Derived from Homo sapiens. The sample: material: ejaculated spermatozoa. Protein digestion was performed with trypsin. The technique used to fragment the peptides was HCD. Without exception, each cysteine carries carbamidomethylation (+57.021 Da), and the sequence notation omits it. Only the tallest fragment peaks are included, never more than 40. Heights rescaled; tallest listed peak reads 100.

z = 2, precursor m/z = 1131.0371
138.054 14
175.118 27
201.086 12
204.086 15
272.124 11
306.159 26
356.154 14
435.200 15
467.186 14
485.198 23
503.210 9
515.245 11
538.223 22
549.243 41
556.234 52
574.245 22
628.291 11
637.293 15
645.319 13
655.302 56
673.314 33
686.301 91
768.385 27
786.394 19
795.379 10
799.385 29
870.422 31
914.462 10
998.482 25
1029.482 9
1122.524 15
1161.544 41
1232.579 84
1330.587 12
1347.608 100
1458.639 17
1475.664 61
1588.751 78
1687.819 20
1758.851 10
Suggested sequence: GTGSAEAVLQN[+0.9840]AYQAIHNEMR (confidence 0.99)
Formula: C94H149N29O34S
Theoretical neutral mass: 2260.0542 Da
Matched intensity: 90%
Backbone bonds with an ion: 15 of 20
Protein: A-kinase anchor protein 3 (AKAP3, O75969)
Position in protein: 722-742
Taxon: Homo sapiens
Stretches of unproven order: G1-E6
Explained peaks:
- y11, 1347.608
- y5, 686.301
- y10, 1232.579
- y13, 1588.751
- y12, 1475.664
- b8-H2O, 655.302
- b7-H2O, 556.234
- y9, 1161.544
- y4, 549.243
- b8, 673.314
- y7, 870.422
- y6, 799.385
- b9-H2O, 768.385
- y1, 175.118
- y2, 306.159
- y8, 998.482
- b6-H2O, 485.198
- b7, 574.245
- y14, 1687.819
- b9, 786.394
- y12-NH3, 1458.639
- y3, 435.200
- p-NH3++, 1122.524
- b5-H2O, 356.154
- a8, 645.319
- y11-NH3, 1330.587
- internal AE, 201.086
- internal AEA, 272.124
- y15, 1758.851
- b10, 914.462
- b6, 503.210
- b11, 1029.482